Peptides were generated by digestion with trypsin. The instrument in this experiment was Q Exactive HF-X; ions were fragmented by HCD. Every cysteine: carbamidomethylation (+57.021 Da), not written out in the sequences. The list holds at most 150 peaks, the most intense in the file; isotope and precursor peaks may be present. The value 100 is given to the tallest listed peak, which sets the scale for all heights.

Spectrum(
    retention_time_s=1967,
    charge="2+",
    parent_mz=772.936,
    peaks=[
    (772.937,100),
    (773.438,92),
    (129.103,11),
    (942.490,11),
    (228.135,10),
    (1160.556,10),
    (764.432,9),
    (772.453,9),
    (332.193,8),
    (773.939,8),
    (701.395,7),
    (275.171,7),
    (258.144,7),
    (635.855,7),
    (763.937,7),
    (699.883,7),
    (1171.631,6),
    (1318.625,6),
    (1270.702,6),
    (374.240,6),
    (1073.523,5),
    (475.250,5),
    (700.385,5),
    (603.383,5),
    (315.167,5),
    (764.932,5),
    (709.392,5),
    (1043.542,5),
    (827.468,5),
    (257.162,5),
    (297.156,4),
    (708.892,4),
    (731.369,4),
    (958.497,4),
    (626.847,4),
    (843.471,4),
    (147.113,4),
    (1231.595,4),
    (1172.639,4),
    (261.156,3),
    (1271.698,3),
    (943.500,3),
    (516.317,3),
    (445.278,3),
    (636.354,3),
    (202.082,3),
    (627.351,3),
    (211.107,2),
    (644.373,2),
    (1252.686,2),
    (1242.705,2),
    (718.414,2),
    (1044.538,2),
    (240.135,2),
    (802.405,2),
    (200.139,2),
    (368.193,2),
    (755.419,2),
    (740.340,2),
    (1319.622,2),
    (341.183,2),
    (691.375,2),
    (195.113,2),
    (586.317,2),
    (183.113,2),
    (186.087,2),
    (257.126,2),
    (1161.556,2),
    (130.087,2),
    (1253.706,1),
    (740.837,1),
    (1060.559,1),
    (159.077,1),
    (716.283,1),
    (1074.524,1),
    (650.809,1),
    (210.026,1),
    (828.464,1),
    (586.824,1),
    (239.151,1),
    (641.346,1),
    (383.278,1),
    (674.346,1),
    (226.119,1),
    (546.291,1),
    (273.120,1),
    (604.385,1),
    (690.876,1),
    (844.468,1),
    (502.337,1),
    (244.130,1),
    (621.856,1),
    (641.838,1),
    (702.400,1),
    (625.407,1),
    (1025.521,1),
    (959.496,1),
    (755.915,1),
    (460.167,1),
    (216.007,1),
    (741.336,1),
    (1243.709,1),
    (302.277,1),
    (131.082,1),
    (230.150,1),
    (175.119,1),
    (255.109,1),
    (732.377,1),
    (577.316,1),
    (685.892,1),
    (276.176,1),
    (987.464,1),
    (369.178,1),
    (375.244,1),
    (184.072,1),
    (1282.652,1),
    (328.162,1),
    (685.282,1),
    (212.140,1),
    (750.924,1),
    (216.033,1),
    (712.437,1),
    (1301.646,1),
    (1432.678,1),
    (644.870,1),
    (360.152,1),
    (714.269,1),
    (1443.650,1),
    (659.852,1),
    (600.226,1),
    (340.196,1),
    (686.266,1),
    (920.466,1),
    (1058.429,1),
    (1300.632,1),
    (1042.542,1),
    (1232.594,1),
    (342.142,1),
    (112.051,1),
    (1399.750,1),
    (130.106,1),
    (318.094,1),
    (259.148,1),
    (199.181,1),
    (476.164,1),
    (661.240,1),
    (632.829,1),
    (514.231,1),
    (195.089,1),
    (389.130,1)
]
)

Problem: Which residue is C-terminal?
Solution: Lysine, K.

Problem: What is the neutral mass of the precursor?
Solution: With 1.00728 as the proton mass, (m/z − 1.00728) × 2 = 1543.857 Da.

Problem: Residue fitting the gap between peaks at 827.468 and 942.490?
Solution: The distance between the peaks is 115.022, which fits the residue mass of aspartate (D), 115.027.

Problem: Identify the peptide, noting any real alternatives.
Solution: LLRELSDDTKVQK (99%)

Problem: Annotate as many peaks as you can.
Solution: prec^2 772.94, prec^2 iso1 773.44, y1-H2O 129.10, b8 942.49, prec-H2O^2 iso1 764.43, prec^2 iso2 773.94, y2 275.17, y2-NH3 258.14, b11^2 635.86, prec-H2O^2 763.94, b12^2 699.88, b10 1171.63, b11 1270.70, y3 374.24, b12^2 iso1 700.39, y5 603.38, prec-H2O^2 iso2 764.93, b9 1043.54, b7 827.47, y2-H2O 257.16, b11-H2O^2 626.85, y1 147.11, b10 iso1 1172.64, b11 iso1 1271.70, b8 iso1 943.50, b11^2 iso1 636.35, b11-H2O^2 iso1 627.35, b11-H2O 1252.69, a11 1242.71, y6 718.41, b9 iso1 1044.54, b12-NH3^2 691.38, b10^2 586.32, y1-NH3 130.09, b7 iso1 828.46, b10^2 iso1 586.82, b3 383.28, y5 iso1 604.39, b12-H2O^2 690.88, y4 502.34, b5 625.41, b9-H2O 1025.52, a11 iso1 1243.71, internal TK 230.15, b10-H2O^2 577.32, y2 iso1 276.18, y3 iso1 375.24, internal TK-H2O 212.14, b6 712.44, y11^2 659.85, y8 920.47, y1-H2O iso1 130.11, internal SDD 318.09, y2-NH3 iso1 259.15, a2 199.18
Likely also present: INSASDDAAGQAIANK/2 at m/z 773.38, with b2 228.14, y2 261.16, b3 315.17, y3 332.19, y4 445.28, y5 516.32, y6 644.37, y7 701.40, y9 843.47, y10 958.50, y11 1073.52, y12 1160.56, y13 1231.60, y14 1318.63, y15 1432.68